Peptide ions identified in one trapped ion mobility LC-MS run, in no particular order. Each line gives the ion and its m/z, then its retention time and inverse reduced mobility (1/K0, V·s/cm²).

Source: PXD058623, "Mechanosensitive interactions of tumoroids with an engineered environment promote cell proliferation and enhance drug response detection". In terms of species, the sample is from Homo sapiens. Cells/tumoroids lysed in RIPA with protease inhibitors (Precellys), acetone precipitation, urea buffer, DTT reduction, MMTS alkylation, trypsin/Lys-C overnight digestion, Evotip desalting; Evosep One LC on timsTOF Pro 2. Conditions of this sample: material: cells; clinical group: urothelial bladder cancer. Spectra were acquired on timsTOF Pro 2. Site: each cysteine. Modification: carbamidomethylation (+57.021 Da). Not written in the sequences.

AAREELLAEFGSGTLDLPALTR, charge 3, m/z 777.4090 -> 1/K0 0.898, RT 39.7 min
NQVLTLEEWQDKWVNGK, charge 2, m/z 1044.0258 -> 1/K0 1.221, RT 34.1 min
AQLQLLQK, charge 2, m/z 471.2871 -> 1/K0 0.800, RT 21.2 min
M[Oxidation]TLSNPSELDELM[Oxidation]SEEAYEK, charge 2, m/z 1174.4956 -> 1/K0 1.196, RT 27.6 min
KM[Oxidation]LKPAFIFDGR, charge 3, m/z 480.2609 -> 1/K0 0.810, RT 22.4 min
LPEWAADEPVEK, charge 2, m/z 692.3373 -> 1/K0 0.928, RT 24.8 min
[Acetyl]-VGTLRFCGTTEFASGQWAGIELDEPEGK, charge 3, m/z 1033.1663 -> 1/K0 1.124, RT 40.2 min
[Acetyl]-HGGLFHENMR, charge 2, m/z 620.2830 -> 1/K0 0.881, RT 10.7 min
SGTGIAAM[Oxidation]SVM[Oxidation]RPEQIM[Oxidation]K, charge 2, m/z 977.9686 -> 1/K0 1.167, RT 14.1 min
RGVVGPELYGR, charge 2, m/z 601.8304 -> 1/K0 0.915, RT 16.4 min
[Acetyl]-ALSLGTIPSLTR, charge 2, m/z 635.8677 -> 1/K0 0.947, RT 39.5 min
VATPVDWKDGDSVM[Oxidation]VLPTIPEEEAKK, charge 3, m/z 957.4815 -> 1/K0 1.097, RT 29.9 min
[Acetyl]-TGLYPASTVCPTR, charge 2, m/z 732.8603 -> 1/K0 1.008, RT 23.3 min
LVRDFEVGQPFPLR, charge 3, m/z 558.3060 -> 1/K0 0.862, RT 31.0 min
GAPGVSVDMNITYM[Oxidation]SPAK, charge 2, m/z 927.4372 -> 1/K0 1.162, RT 27.3 min
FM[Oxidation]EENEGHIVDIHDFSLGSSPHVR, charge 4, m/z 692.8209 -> 1/K0 0.909, RT 27.1 min
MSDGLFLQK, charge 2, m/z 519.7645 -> 1/K0 0.824, RT 25.5 min
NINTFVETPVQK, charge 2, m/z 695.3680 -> 1/K0 0.946, RT 23.7 min
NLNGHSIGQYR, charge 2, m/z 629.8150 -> 1/K0 0.908, RT 11.2 min
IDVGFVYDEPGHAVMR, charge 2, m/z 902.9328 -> 1/K0 1.128, RT 28.8 min
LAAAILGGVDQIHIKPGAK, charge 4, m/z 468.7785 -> 1/K0 0.782, RT 27.7 min
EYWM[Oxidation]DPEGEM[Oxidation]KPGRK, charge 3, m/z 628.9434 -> 1/K0 0.790, RT 12.4 min
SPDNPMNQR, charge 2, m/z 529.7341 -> 1/K0 0.817, RT 9.1 min
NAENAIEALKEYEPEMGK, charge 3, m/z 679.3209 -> 1/K0 0.928, RT 32.2 min
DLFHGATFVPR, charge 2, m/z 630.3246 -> 1/K0 0.925, RT 29.4 min
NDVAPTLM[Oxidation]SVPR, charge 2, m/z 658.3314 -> 1/K0 0.915, RT 20.7 min